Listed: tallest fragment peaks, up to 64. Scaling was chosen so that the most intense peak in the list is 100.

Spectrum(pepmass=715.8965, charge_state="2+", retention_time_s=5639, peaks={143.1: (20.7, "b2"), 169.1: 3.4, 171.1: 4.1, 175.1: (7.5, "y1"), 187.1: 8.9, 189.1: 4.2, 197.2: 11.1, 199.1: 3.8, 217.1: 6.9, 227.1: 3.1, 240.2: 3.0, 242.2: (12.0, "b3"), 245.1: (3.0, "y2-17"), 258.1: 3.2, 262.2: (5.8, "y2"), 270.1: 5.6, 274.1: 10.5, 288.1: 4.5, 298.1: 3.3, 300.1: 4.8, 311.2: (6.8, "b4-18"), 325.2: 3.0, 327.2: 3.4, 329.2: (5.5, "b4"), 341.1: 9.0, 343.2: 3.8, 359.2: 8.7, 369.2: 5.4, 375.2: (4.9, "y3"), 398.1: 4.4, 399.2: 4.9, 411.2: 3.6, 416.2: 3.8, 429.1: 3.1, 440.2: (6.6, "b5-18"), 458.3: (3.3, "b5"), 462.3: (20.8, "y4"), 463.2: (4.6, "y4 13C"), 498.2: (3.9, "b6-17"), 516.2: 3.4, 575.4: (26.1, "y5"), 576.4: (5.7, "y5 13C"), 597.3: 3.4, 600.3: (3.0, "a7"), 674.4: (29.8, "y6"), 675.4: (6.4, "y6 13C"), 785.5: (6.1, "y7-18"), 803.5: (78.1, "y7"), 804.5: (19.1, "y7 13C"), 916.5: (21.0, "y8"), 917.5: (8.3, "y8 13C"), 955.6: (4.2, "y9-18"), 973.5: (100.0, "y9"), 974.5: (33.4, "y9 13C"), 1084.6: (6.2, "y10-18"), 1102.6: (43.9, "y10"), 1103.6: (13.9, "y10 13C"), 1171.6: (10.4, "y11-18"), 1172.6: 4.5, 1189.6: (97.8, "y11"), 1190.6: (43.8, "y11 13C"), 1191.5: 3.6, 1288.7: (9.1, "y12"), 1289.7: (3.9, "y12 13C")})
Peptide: AAVSEGIEVISLSR
Estimated probability: 0.99
PTMs: none | Formula: C61H107N17O22 | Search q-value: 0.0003 | Taxon: Solanum lycopersicum | Observed mass: 1429.778 Da | Residues whose order the peaks leave open: none

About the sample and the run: The sample derives from Solanum lycopersicum. Sample details: strain: Micro-Tom; material: fruit plastoglobules. Proteolysis: trypsin. MS/MS acquired on Orbitrap Exploris 480. Low-resolution MS/MS; allow 0.5 m/z on fragment masses.